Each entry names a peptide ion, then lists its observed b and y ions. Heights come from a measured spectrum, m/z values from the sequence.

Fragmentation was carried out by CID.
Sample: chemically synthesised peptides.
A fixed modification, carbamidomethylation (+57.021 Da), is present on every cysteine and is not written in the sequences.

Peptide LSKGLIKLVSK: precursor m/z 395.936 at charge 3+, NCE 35
147.113 5 y1
201.123 7 b2
223.652 4 y4²⁺
234.145 9 y2
287.700 6 y5²⁺
306.708 1 b6²⁺
329.218 4 b3
333.213 14 y3
344.242 4 y6²⁺
370.755 7 b7²⁺
386.240 7 b4
427.297 5 b8²⁺
429.295 13 y8²⁺
446.297 33 y4
476.831 8 b9²⁺
493.342 47 y9²⁺
499.324 9 b5
520.347 11 b10²⁺
536.858 100 y10²⁺
574.392 10 y5
612.408 17 b6
687.476 2 y6
740.503 4 b7
857.582 8 y8

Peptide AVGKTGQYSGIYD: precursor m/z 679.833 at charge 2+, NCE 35
297.108 52 y2
356.229 5 b4
410.192 2 y3
457.277 4 b5
467.214 3 y4
475.241 3 b10²⁺
514.298 5 b6
531.783 17 b11²⁺
554.246 12 y5
566.269 1 y10²⁺
594.780 23 y11²⁺
613.314 47 b12²⁺
642.357 16 b7
644.314 5 y12²⁺
717.309 11 y6
805.420 21 b8
845.368 3 y7
892.452 24 b9
902.389 4 y8
949.474 12 b10
1003.437 14 y9
1062.558 100 b11
1131.532 2 y10
1188.553 20 y11

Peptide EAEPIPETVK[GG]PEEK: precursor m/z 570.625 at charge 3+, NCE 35
372.698 3 y5²⁺
422.232 2 y6²⁺
472.756 3 y7²⁺
502.251 5 y4
537.277 1 y8²⁺
585.804 100 y9²⁺
642.346 3 y10²⁺
690.872 44 y11²⁺
755.393 4 y12²⁺

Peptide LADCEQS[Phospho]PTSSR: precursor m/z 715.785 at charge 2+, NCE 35
262.151 22 y2
300.155 9 b3
349.183 24 y3
421.674 1 y7²⁺
450.231 10 y4
460.186 9 b4
547.283 100 y5
566.210 21 y9²⁺
589.229 21 b5
623.724 56 y10²⁺
659.242 15 y11²⁺
842.340 5 y7
884.286 4 b7
971.383 8 y8
1082.386 3 b9
1131.414 7 y9
1169.418 3 b10
1246.441 8 y10
1256.450 2 b11

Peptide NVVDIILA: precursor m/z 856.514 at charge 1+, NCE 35
313.187 2 b3
428.214 7 b4
541.298 35 b5
643.403 2 y6
654.382 88 b6
767.466 100 b7

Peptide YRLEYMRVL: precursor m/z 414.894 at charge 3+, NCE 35
132.102 10 y1
231.170 100 y2
259.660 12 y4²⁺
281.653 49 b4²⁺
320.172 12 b2
341.191 56 y5²⁺
363.184 29 b5²⁺
387.271 63 y3
405.713 41 y6²⁺
428.705 5 b6²⁺
433.256 10 b3
462.255 7 y7²⁺
506.755 12 b7²⁺
518.312 68 y4
540.305 5 y8²⁺
556.289 44 b8²⁺
562.298 56 b4
681.375 37 y5
725.362 12 b5

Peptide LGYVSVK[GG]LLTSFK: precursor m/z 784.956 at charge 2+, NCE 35
294.181 9 y2
334.176 18 b3
354.718 1 y6²⁺
381.213 21 y3
431.245 2 b7²⁺
433.245 8 b4
475.787 1 y7²⁺
482.261 58 y4
487.787 4 b8²⁺
520.277 7 b5
525.321 5 y8²⁺
544.329 3 b9²⁺
568.837 8 y9²⁺
594.853 1 b10²⁺
595.345 29 y5
618.372 17 y10²⁺
619.345 8 b6
638.369 2 b11²⁺
699.903 25 y11²⁺
708.429 42 y6
711.903 4 b12²⁺
728.414 78 y12²⁺
861.483 18 b7
950.567 63 y7
974.567 19 b8
1049.635 20 y8
1087.651 47 b9
1136.667 100 y9
1188.699 31 b10
1235.736 13 y10
1275.731 9 b11
1422.799 9 b12
1455.821 1 y12

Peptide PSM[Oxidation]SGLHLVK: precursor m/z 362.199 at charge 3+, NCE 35
147.113 26 y1
185.092 13 b2
246.181 13 y2
248.666 36 y4²⁺
305.208 6 y5²⁺
332.127 18 b3
333.719 9 y6²⁺
377.235 9 y7²⁺
419.159 18 b4
420.208 55 b8²⁺
450.752 29 y8²⁺
469.742 43 b9²⁺
476.181 12 b5
494.268 100 y9²⁺
496.324 22 y4
589.265 9 b6
609.408 3 y5
666.430 4 y6
726.324 5 b7
753.462 8 y7